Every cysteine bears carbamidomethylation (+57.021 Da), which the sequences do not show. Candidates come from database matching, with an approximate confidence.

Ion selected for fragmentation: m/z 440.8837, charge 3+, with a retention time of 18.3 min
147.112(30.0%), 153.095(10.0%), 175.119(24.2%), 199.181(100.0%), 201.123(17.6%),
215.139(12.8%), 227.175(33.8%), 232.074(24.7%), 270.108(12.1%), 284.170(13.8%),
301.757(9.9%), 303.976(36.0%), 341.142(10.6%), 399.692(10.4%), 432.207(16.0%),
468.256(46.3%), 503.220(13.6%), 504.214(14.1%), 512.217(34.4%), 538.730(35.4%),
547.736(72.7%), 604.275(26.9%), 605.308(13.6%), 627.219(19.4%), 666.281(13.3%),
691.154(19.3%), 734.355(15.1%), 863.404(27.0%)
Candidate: LLACEEHPSHK [99%]
Mods: only the fixed ones
Elemental formula: C56H89N17O18S
Theoretical neutral mass: 1319.6292 Da
Error: +0.0 ppm
Cleavages seen: 9 of 10
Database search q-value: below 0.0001
From protein: BAG family molecular chaperone regulator 5 (BAG5, Q2TA08)
Protein positions: 357-367
Residues the ladder does not order: P8-S9
Fragment annotation: [(147.112, "y1 +K"), (284.170, "y2 +H"), (468.256, "y4 +PS"), (605.308, "y5 +H"), (734.355, "y6 +E"), (863.404, "y7 +E"), (432.207, "y7++"), (512.217, "y8++ +C"), (547.736, "y9++ +A"), (604.275, "y10++ +L"), (227.175, "b2 +LL"), (538.730, "y9-H2O++"), (199.181, "a2"), (232.074, "int. AC")]

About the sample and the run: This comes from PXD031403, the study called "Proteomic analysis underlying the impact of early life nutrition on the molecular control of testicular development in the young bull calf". The sample was obtained from Bos taurus. Sample conditions: material: testes parenchyma. The proteins underwent trypsin digestion. Acquired on Q Exactive with HCD.